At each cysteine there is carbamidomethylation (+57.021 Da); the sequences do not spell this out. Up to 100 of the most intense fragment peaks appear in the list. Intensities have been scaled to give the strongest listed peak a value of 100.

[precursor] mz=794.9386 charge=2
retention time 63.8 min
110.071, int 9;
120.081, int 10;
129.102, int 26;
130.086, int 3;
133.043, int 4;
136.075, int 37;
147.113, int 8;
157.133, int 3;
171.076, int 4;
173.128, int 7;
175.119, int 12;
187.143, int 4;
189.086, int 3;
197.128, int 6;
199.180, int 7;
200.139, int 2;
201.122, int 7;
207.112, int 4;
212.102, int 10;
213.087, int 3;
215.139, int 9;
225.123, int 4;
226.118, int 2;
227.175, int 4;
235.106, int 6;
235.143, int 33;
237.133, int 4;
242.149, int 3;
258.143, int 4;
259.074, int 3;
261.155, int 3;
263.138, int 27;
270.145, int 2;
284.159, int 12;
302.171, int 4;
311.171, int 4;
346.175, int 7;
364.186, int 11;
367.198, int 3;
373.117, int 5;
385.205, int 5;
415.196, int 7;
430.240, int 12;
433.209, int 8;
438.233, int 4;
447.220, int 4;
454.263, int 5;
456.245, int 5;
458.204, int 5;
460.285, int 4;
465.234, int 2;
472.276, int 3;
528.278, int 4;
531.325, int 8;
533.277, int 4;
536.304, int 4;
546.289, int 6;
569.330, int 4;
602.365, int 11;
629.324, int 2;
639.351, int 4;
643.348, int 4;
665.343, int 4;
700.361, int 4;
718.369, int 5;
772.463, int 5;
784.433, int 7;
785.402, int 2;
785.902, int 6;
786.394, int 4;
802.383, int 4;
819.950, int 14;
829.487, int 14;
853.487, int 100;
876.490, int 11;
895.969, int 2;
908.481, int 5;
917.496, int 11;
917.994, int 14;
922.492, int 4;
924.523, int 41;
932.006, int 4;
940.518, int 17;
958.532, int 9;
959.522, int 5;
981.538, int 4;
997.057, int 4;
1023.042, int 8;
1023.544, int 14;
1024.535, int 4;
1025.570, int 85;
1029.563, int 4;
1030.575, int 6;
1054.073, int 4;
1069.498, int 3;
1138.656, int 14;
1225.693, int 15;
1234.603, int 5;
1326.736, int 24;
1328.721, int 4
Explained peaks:
175.119: y1
430.240: y4
643.348: y6
853.487: y8
924.523: y9
1025.570: y10
1138.656: y11
1225.693: y12
1326.736: y13
263.138: b2
364.186: b3
665.343: b6
346.175: b3-H2O
433.209: b4-H2O
546.289: b5-H2O
718.369: b7-H2O
235.143: a2
171.076: int(TS-H2O)
173.128: int(VT-CO)
187.143: int(LT-CO)
189.086: int(TS)
197.128: int(LT-H2O)
201.122: int(VT)
215.139: int(LT)
270.145: int(TAP)
284.159: int(TSL-H2O)
302.171: int(TSL)
136.075: imm Y
Interpretation: YVTSLTAPINVGPTR (prob. 0.99)
Modified residues: none; Calculated monoisotopic mass: 1587.8621 Da; Matched intensity: 55%; Order not shown by the fragments: Y1-V2, P8-I9, N10-V11, G12-T14

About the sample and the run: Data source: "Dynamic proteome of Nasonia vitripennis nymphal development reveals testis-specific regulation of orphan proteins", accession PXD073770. The sample is from Nasonia vitripennis. Protein digestion was performed with trypsin. Instrument | Q Exactive HF.